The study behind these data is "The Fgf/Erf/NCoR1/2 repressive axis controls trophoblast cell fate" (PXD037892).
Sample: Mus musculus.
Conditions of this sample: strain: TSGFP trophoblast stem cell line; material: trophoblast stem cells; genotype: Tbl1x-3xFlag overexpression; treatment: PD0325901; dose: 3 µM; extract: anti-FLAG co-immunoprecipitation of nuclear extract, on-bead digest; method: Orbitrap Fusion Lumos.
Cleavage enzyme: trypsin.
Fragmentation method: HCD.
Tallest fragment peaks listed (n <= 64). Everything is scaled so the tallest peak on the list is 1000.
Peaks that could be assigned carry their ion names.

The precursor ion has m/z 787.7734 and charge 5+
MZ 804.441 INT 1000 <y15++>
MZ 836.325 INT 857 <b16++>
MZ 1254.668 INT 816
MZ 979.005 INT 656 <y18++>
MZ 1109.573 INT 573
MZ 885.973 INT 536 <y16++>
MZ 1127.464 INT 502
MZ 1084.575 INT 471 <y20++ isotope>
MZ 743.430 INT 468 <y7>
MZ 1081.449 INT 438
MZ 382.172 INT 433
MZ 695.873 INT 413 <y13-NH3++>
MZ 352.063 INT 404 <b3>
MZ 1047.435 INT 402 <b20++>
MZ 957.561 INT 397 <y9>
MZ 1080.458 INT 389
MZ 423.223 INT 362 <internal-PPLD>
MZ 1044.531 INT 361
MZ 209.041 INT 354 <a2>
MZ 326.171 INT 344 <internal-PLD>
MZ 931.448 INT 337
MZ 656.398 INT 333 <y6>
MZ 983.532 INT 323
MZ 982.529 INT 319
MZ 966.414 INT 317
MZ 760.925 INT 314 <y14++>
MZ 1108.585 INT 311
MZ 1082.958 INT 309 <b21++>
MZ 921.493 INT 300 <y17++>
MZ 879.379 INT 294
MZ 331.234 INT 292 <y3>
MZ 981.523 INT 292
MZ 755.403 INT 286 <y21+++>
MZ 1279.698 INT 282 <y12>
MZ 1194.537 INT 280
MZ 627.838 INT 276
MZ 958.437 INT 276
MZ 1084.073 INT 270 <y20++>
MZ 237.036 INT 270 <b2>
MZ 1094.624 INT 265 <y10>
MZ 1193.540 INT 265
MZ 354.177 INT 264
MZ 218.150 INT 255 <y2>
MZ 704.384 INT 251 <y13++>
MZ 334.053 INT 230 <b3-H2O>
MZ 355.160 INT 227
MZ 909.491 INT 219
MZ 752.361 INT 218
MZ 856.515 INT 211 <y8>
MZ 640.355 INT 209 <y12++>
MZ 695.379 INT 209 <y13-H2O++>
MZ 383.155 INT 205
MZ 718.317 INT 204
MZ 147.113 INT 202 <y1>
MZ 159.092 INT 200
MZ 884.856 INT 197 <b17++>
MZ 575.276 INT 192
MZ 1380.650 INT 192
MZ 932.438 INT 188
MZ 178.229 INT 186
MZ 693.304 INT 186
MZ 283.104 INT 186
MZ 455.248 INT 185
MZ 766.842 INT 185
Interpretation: C[Methylthio]SDAAGYPHATHDLEGPPLDAYSIQGQHTISPLDLAK - very high, 99%
PTMs: methylthio (MMTS) blocking on C1; Chemical formula: C171H260N46O57S2; Calculated mass: 3933.8302 Da; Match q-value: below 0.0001; Protein's organism: Mus musculus; Order taken from the database: C1-S2, A4-G16, P18-L19, G26-Q27, P32-D34